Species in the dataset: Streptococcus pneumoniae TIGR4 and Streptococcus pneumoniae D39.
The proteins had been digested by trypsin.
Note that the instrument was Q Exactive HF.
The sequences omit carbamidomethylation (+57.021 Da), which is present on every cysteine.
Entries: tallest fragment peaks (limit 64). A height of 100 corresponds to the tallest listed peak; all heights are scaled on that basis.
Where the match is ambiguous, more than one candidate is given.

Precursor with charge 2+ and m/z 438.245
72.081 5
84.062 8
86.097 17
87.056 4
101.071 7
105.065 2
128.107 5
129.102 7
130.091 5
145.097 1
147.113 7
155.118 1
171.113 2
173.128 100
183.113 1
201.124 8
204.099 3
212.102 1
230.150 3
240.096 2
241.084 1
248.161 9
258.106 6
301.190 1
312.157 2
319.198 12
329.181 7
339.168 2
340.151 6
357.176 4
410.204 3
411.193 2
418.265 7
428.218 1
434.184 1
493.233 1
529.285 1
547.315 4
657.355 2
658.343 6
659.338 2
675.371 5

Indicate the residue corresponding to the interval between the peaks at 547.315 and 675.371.
The residue mass of glutamine (Q) is 128.059, which matches the gap of 128.056.

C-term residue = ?
K (lysine).

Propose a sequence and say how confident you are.
1) SIQEVATK	firm, 99%

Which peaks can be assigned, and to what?
147.113 y1, 248.161 y2, 319.198 y3, 418.265 y4, 547.315 y5, 675.371 y6, 201.124 b2, 329.181 b3, 129.102 y1-H2O, 230.150 y2-H2O, 657.355 y6-H2O, 658.343 y6-NH3, 183.113 b2-H2O, 312.157 b3-NH3, 173.128 a2, 301.190 a3, 171.113 internal VA, 339.168 internal QEV-H2O, 357.176 internal QEV, 72.081 imm. V, 86.097 imm. L/I, 101.071 imm. Q